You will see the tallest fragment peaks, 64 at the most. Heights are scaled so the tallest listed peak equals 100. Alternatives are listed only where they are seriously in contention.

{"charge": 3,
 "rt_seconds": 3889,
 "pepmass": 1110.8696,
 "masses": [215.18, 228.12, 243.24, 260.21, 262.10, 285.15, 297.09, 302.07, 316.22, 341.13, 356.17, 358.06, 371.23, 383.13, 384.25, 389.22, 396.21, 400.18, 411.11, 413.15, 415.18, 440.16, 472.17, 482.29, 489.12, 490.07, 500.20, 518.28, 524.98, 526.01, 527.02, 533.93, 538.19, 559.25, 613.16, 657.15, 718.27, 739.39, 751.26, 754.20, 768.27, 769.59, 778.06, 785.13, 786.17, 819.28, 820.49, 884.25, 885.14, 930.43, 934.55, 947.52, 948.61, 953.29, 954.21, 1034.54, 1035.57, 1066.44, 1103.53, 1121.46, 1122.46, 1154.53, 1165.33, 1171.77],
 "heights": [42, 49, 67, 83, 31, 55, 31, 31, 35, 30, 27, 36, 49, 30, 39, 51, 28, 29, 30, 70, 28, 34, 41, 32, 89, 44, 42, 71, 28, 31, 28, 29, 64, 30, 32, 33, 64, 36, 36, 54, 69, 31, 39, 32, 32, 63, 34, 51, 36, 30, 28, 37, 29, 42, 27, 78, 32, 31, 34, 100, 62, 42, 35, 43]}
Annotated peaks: {"y2 +LK": 260.21, "y3 +E": 389.22, "y4 +E": 518.28, "y6 +SI": 718.27, "y7 +T": 819.28, "y8 +Q": 947.52, "y9 +S": 1034.54, "y10 +S": 1121.46, "b4": 358.06, "b5 +M": 489.12, "b7 +PA": 657.15, "b9 +QV": 884.25, "b4-NH3": 341.13, "a3": 215.18, "b9 isotope": 885.14, "y9 isotope": 1035.57, "y10 isotope": 1122.46}
Peptide candidates:
* GNADMPAQVENDPTIVSDLIESSQTSIEELK (99%)
PTMs: none
Elemental formula: C139H228N36O56S
Calculated mass: 3329.5821 Da
Precursor mass error: +1.5 ppm
Matched intensity: 35%
Backbone bonds with an ion: 12 of 30
Protein match: Rifampicin phosphotransferase (rph, O34309)
Position in protein: 422-452
Protein's organism: Bacillus subtilis
Neutral mass: 3329.587 Da
Residues the ladder does not order: G1-D4, P6-A7, Q8-V9, E10-E21, S26-I27, L30-K31

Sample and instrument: The sample analysed here came from Bacillus subtilis subsp. subtilis NCIB 3610 = ATCC 6051 = DSM 10. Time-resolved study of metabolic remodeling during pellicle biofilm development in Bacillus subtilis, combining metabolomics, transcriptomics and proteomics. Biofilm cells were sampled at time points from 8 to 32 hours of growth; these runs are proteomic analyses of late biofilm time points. Sample details: strain: NCIB 3610; material: pellicle biofilm cells; time: 32 h. Digested with trypsin. Fragment ions were generated by HCD. Fragment tolerance: 0.5 m/z.